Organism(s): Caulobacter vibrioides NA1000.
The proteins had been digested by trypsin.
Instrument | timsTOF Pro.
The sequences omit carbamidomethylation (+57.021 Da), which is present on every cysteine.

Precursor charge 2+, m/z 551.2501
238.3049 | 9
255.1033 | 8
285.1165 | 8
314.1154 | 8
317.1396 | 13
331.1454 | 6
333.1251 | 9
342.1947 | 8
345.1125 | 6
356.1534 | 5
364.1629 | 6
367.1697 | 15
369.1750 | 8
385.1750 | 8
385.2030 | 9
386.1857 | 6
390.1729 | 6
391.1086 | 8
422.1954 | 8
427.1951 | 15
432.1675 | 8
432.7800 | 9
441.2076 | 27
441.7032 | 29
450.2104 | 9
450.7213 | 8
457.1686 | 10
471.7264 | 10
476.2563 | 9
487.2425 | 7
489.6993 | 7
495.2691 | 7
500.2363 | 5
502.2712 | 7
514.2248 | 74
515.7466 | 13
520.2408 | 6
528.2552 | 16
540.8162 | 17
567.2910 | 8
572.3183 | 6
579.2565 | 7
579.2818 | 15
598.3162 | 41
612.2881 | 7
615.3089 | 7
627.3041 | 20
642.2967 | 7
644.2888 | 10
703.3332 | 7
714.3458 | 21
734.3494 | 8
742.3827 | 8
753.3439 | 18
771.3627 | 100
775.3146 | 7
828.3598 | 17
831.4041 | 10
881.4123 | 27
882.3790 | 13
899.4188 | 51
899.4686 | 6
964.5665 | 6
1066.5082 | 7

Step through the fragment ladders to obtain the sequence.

Charge 2+ and m/z 551.2501 put the neutral mass of the precursor at 1100.486 Da.

y series | from C-terminus | start H2O + H+ (19.018):
y2 285.1165: +266.0987 = a gap consistent with E + H
y3 356.1534: +71.0369 = A
y4 427.1951: +71.0417 = A
y5 514.2248: +87.0297 = S
y6 627.3041: +113.0793 = L/I
y7 714.3458: +87.0417 = S
y8 771.3627: +57.0169 = G
y9 899.4188: +128.0561 = Q
MH+ minus the last y ion: 202.07 = a gap consistent with A + M, or D + S

Together the steps give [202.07]QGSLSAA[266.0987], with each open stretch written as its mass. L stands for leucine or isoleucine, which have the same mass.

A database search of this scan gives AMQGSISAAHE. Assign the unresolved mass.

Gap 202.07 -> AM (202.078)
Gap 266.0987 -> HE (266.102)
The whole peptide comes to 1100.492 Da, against 1100.486 measured.

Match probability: 99%
Assigned peaks: 285.1165 = y2; 314.1154 = b3-17; 331.1454 = b3; 356.1534 = y3; 367.1697 = internal SAAH; 386.1857 = y8^2+; 427.1951 = y4; 441.2076 = y9-18^2+; 441.7032 = y9-17^2+; 450.2104 = y9^2+; 514.2248 = y5; 627.3041 = y6; 714.3458 = y7; 753.3439 = y8-18; 771.3627 = y8; 881.4123 = y9-18; 882.3790 = y9-17; 899.4188 = y9